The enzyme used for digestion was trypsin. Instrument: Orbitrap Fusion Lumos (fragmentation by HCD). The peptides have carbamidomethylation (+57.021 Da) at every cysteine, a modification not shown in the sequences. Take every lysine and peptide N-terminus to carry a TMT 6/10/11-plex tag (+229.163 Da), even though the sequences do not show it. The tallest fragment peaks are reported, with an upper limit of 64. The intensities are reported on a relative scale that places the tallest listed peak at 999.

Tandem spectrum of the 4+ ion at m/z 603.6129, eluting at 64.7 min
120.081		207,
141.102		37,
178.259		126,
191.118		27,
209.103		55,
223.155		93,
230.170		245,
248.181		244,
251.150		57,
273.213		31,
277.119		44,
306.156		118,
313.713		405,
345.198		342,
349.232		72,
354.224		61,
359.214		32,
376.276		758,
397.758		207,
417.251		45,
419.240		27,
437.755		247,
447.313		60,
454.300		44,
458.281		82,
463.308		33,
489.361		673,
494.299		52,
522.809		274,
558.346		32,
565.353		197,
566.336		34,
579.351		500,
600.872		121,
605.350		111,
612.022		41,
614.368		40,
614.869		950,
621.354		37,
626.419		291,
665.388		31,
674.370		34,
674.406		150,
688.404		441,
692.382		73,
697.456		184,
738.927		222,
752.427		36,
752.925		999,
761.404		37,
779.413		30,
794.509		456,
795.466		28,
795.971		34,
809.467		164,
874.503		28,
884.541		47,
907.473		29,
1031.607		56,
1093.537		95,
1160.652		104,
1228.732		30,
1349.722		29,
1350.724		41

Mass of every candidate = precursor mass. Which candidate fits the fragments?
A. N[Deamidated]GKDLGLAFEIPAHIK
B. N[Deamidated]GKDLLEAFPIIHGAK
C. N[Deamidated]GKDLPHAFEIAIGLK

A - N[Deamidated]GKDLGLAFEIPAHIK.

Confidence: secure, 99%
Peak labels: 120.081 imm F, 209.103 AH internal, 223.155 HI-28 internal, 230.170 intact tag, 251.150 HI internal, 277.119 FE internal, 306.156 PAH internal, 313.713 y(3)^2, 345.198 b(1), 349.232 y(4)^2, 376.276 y(1), 397.758 y(5)^2, 419.240 IPAH internal, 437.755 b(4)^2, 454.300 y(6)^2, 489.361 y(2), 494.299 b(5)^2, 522.809 b(6)^2, 579.351 b(7)^2, 614.869 b(8)^2, 626.419 y(3), 688.404 b(9)^2, 697.456 y(4), 752.925 b(10)^2, 794.509 y(5), 809.467 b(11)^2, 874.503 b(4), 1228.732 b(8)